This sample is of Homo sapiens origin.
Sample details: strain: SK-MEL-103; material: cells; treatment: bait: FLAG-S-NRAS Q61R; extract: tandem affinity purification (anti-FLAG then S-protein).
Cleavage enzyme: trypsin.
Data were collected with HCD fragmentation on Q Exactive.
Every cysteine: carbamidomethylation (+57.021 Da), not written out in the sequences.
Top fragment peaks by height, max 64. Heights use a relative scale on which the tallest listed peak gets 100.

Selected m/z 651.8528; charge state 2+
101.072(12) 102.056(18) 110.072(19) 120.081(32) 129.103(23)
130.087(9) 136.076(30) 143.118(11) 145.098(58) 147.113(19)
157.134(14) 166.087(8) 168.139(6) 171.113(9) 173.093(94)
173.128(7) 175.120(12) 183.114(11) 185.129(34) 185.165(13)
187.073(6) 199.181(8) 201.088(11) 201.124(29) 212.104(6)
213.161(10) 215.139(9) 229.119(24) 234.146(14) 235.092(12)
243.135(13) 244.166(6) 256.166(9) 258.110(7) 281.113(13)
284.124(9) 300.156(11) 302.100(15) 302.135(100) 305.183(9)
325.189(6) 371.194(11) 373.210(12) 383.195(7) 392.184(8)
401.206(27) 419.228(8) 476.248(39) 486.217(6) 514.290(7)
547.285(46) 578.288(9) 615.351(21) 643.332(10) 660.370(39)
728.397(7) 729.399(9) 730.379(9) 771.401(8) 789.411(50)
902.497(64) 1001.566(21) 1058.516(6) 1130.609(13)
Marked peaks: E immonium (102.056), y(1) (175.120), a(3) (244.166), internal GLE (300.156), a(4) (373.210), b(4)-H2O (383.195), b(4) (401.206), b(5) (514.290), y(4) (547.285), b(6) (643.332), y(5) (660.370), y(6)-H2O (771.401), y(6) (789.411), y(7) (902.497)
Ranking:
1. TGLELEIEDKR, probability 99%
Calculated monoisotopic mass: 1301.6827 Da
Precursor mass error: +6.4 ppm
Explained intensity: 26%
Bond coverage: 5 of 10
Taxon: Homo sapiens
Neutral mass: 1301.691 Da
Order not shown by the fragments: T1-E4, E8-K10